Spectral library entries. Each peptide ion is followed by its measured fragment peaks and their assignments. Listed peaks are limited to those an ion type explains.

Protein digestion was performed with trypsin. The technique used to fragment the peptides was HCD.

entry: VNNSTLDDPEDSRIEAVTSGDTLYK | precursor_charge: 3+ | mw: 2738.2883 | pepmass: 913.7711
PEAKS
129.10 | 48 <y1-H2O>
130.09 | 23 <y1-NH3>
136.08 | 36 <immonium Y>
147.11 | 47 <y1>
186.12 | 9 <a2>
197.09 | 11 <b2-NH3>
214.12 | 49 <b2>
310.18 | 30 <y2>
328.16 | 13 <b3>
415.19 | 7 <b4>
519.26 | 9 <y10-NH3 2+>
524.31 | 15 <y4>
770.41 | 25 <y14 2+>
783.38 | 9 <y7>
884.43 | 17 <y8>
892.45 | 6 <y16 2+>
932.46 | 7 <y17-NH3 2+>
940.97 | 100 <y17 2+>
998.49 | 25 <y18 2+>
1054.54 | 10 <y10>
1056.00 | 29 <y19 2+>
1112.55 | 28 <y20 2+>
1183.57 | 6 <y11>
1206.58 | 12 <y22 2+>
1263.61 | 9 <y23 2+>
P(correct): 99%

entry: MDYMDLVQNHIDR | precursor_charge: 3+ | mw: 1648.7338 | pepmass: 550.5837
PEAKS
110.07 | 30 <immonium H>
136.08 | 100 <immonium Y>
175.12 | 44 <y1>
219.08 | 26 <a2>
247.08 | 56 <b2>
290.15 | 16 <y2>
360.16 | 10 <int. MDL>
383.19 | 12 <y6-NH3 2+>
403.23 | 16 <y3>
410.14 | 31 <b3>
441.24 | 15 <y7 2+>
497.78 | 10 <y8 2+>
540.29 | 21 <y4>
555.29 | 10 <y9 2+>
612.29 | 9 <y10-NH3 2+>
654.34 | 33 <y5>
765.37 | 13 <y6-NH3>
782.40 | 48 <y6>
881.46 | 39 <y7>
994.55 | 12 <y8>
995.55 | 12 <y8 isotope>
1109.57 | 44 <y9>
1240.61 | 10 <y10>
P(correct): 99%

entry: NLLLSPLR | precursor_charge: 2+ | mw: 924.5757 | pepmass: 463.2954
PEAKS
112.09 | 3 <immonium R-NH3>
158.09 | 6 <y1-NH3>
175.12 | 31 <y1>
200.14 | 100 <a2>
211.11 | 3 <b2-NH3>
228.14 | 33 <b2>
280.17 | 2 <int. LSP-H2O>
298.18 | 3 <int. LSP>
323.21 | 3 <b3-H2O>
324.19 | 3 <b3-NH3>
341.22 | 20 <b3>
368.23 | 15 <y3-NH3>
385.26 | 12 <y3>
455.27 | 8 <y4-NH3>
472.29 | 34 <y4>
567.37 | 3 <y5-H2O>
585.37 | 71 <y5>
698.46 | 83 <y6>
P(correct): 95%

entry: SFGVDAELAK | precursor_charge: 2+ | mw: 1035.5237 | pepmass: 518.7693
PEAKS
120.08 | 39 <immonium F>
129.10 | 29 <y1-H2O>
130.09 | 8 <y1-NH3>
147.11 | 14 <y1>
157.10 | 3 <int. GV>
157.13 | 3 <int. LA-CO>
159.08 | 2 <int. DA-CO>
185.13 | 2 <int. LA>
187.07 | 3 <int. DA>
200.14 | 4 <y2-H2O>
201.09 | 2 <int. AE>
201.12 | 2 <y2-NH3>
205.10 | 2 <int. FG>
207.11 | 100 <a2>
218.15 | 8 <y2>
235.11 | 14 <b2>
272.13 | 3 <int. GVD>
292.13 | 9 <b3>
314.17 | 2 <int. AEL>
316.12 | 6 <int. DAE>
331.24 | 7 <y3>
429.20 | 3 <int. DAEL>
460.28 | 3 <y4>
531.32 | 6 <y5>
628.33 | 1 <y6-H2O>
646.34 | 14 <y6>
745.41 | 4 <y7>
802.43 | 33 <y8>
890.43 | 1 <b9>
P(correct): 99%

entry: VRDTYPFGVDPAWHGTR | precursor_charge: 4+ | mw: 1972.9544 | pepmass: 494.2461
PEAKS
110.07 | 11 <immonium H>
120.08 | 100 <immonium F>
136.08 | 45 <immonium Y>
159.09 | 21 <immonium W>
175.12 | 19 <y1>
235.63 | 5 <y4 2+>
304.17 | 10 <int. FGV>
328.67 | 4 <y5 2+>
333.19 | 11 <y3>
369.18 | 3 <int. GVDP>
371.21 | 4 <b3>
412.71 | 31 <y7 2+>
419.20 | 4 <int. FGVD>
444.26 | 5 <a4>
470.25 | 18 <y4>
472.25 | 15 <b4>
516.25 | 5 <int. PFGVD>
548.27 | 5 <y10 2+>
607.32 | 25 <a5>
621.80 | 4 <y11 2+>
635.32 | 42 <b5>
656.33 | 17 <y5>
727.36 | 9 <y6>
824.42 | 31 <y7>
939.45 | 7 <y8>
P(correct): 99%